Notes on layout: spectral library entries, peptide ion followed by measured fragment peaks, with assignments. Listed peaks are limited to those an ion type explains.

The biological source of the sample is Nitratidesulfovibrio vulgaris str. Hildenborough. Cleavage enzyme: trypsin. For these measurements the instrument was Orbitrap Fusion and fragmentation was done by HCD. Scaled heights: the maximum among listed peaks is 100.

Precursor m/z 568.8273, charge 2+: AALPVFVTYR
881.493 100.0 "y7"
784.442 32.4 "y6"
685.371 80.8 "y5"
538.302 9.3 "y4"
175.120 10.5 "y1"
143.082 17.7 "b2"
136.076 9.0 "Y immonium"
Assignment confidence: very strong, 99%

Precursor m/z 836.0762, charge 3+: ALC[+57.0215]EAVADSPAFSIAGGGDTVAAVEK
1301.582 7.3 "b13-H2O"
1085.496 7.4 "b11"
1074.549 83.3 "y12"
1003.508 100.0 "y11"
946.484 28.0 "y10"
917.410 21.0 "b9"
899.392 5.9 "b9-H2O"
889.466 19.6 "y9"
830.378 12.5 "b8"
717.419 8.5 "y7"
644.308 35.4 "b6"
616.370 6.5 "y6"
545.242 34.4 "b5"
528.775 5.0 "y12-H2O^2"
517.302 24.2 "y5"
474.202 5.1 "b4"
446.263 18.9 "y4"
375.225 14.0 "y3"
361.119 14.2 "C[+57.0215]EA internal"
345.161 5.5 "b3"
290.083 13.6 "C[+57.0215]E internal"
276.157 15.0 "y2"
258.147 5.7 "y2-H2O"
133.043 6.2 "C(cam) immonium"
120.081 28.5 "F immonium"
Assignment confidence: very strong, 99%

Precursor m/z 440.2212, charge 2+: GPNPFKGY
725.366 10.8 "y6"
611.321 51.4 "y5"
514.270 12.3 "y4"
430.246 14.8 "PFKG internal"
373.224 27.5 "PFK internal"
367.199 87.6 "y3"
252.099 33.6 "b3-NH3"
182.082 15.2 "y1"
155.082 49.8 "b2"
136.076 36.1 "Y immonium"
127.087 100.0 "a2"
120.081 38.3 "F immonium"
Assignment confidence: very strong, 99%

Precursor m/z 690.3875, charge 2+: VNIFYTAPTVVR
1166.656 25.6 "y10"
1053.580 90.6 "y9"
906.508 84.8 "y8"
743.443 51.2 "y7"
642.397 17.3 "y6"
571.360 14.1 "y5"
214.119 100.0 "b2"
197.093 14.2 "b2-NH3"
120.081 20.5 "F immonium"
Assignment confidence: very strong, 99%

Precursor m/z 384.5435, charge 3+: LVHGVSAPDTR
575.332 5.4 "b6-H2O"
488.248 19.2 "y4"
407.240 6.9 "b4"
391.195 21.1 "y3"
350.221 14.3 "b3"
294.157 7.3 "VHG internal"
276.168 100.0 "y2"
244.628 22.0 "y4^2"
213.088 4.7 "PD internal"
195.089 12.8 "HG internal"
185.166 4.3 "a2"
175.120 20.0 "y1"
169.099 3.3 "AP internal"
167.093 6.8 "HG-CO internal"
158.093 3.8 "y1-NH3"
110.072 27.4 "H immonium"
Assignment confidence: very strong, 99%